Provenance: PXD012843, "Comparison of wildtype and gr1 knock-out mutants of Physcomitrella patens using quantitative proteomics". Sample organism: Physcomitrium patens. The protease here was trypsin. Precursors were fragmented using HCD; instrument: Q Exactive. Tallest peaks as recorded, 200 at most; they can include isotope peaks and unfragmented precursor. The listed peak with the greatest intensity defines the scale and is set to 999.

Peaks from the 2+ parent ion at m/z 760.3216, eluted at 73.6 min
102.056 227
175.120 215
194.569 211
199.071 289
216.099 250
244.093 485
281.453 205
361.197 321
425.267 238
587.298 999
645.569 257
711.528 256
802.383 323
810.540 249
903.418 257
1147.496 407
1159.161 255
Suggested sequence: NEEDETSQPEWR, 0.99
Mods: none
Molecular formula: C62H90N18O27
Calculated mass: 1518.6223 Da
Error: +4.2 ppm
Explained intensity: 64%
Bonds covered: 7 of 11
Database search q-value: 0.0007
Protein's organism: Physcomitrium patens
Order not shown by the fragments: N1-E2, D4-E5, S7-Q8, P9-E10
Interpreted peaks: 175.12: y1, 361.20: y2, 587.30: y4, 802.38: y6, 903.42: y7, 1147.50: y9, 244.09: b2, 216.10: a2, 102.06: imm. E